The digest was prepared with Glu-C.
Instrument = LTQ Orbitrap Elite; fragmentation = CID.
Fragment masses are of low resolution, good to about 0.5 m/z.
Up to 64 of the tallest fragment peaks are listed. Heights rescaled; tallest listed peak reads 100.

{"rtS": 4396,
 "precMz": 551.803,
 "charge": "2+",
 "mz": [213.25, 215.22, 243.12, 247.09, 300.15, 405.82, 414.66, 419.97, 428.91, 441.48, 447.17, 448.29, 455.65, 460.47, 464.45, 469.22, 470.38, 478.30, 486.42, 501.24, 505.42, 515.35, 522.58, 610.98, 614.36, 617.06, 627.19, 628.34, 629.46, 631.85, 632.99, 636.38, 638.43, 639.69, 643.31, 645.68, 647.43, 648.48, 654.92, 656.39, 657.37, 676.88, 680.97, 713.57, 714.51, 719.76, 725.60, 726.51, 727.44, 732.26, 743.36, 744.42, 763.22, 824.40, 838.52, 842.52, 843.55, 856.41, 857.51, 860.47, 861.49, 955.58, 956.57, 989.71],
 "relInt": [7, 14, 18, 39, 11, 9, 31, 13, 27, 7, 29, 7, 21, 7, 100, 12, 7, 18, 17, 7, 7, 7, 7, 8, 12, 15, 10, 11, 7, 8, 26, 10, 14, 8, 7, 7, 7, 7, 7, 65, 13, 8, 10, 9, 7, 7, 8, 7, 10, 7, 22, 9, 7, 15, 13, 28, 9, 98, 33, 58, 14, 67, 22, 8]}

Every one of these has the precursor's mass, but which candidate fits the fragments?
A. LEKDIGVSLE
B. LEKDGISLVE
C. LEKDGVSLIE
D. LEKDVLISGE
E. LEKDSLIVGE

Option: B; peptide: LEKDGISLVE.

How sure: almost certain
Fragment assignments:
243.12	b2
247.09	y2
428.91	b8 2+
447.17	y4
448.29	y4 isotope
469.22	b4-NH3
478.30	b9 2+
486.42	y9-H2O 2+ or b4
515.35	a5
628.34	a6
656.39	b6
657.37	b6 isotope
732.26	y7
743.36	b7
744.42	b7 isotope
838.52	b8-H2O
856.41	b8
857.51	b8 isotope
860.47	y8
861.49	y8 isotope
955.58	b9
956.57	b9 isotope